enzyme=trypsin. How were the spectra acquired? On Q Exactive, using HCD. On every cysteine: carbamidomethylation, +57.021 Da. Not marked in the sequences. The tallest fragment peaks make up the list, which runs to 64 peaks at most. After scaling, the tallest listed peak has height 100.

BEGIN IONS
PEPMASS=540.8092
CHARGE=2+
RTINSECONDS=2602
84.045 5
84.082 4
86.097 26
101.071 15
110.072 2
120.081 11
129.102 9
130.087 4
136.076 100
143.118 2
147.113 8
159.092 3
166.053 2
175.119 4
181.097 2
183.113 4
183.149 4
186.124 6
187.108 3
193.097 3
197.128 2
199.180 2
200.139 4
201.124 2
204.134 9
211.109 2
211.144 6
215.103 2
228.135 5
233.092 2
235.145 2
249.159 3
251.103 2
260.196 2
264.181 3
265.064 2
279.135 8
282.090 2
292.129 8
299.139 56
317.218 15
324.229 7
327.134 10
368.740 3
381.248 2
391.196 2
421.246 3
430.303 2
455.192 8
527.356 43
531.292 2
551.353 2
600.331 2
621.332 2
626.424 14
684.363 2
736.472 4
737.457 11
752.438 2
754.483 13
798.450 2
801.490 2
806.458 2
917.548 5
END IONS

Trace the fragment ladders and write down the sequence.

The precursor at m/z 540.8092 with charge 2+ has a neutral mass of 1079.604 Da.

y series, read from the C-terminus, starting from water plus a proton (19.018):
y1 147.113: +128.095 = K
y2 204.134: +57.021 = G
y3 317.218: +113.084 = L/I
y4 430.303: +113.085 = L/I
y5 527.356: +97.053 = P
y6 626.424: +99.068 = V
y7 754.483: +128.059 = Q
y8 917.548: +163.065 = Y
Intact peptide (MH+) less the final y ion: 163.06 = Y

b ions, from the N-terminus, starting at a proton (1.007):
b2 327.134: +326.127 = tentatively Y + Y
b3 455.192: +128.058 = Q

The matching peptide is YYQVPILGK; 1079.602 Da is its calculated mass. The masses do not tell L from I, so that choice is not read from the ladders.

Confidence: high
Assignments:
* 136.08 = imm Y
* 299.14 = a2
* 527.36 = y5
* 86.10 = imm L/I
* 101.07 = imm Q
* 317.22 = y3
* 626.42 = y6
* 754.48 = y7
* 737.46 = y7-NH3
* 327.13 = b2
* 129.10 = y1-H2O
* 204.13 = y2
* 292.13 = internal-YQ
* 147.11 = y1
* 455.19 = b3
* 324.23 = internal-PIL
* 211.14 = internal-PI
* 186.12 = y2-H2O
* 84.05 = imm Q-NH3
* 228.14 = internal-QV
* 917.55 = y8
* 183.15 = internal-PI-CO
* 200.14 = internal-QV-CO
* 84.08 = imm K-NH3
* 130.09 = y1-NH3
* 264.18 = y5 2+
* 187.11 = y2-NH3
* 197.13 = internal-VP
* 391.20 = internal-YQV
* 381.25 = internal-PILG
* 430.30 = y4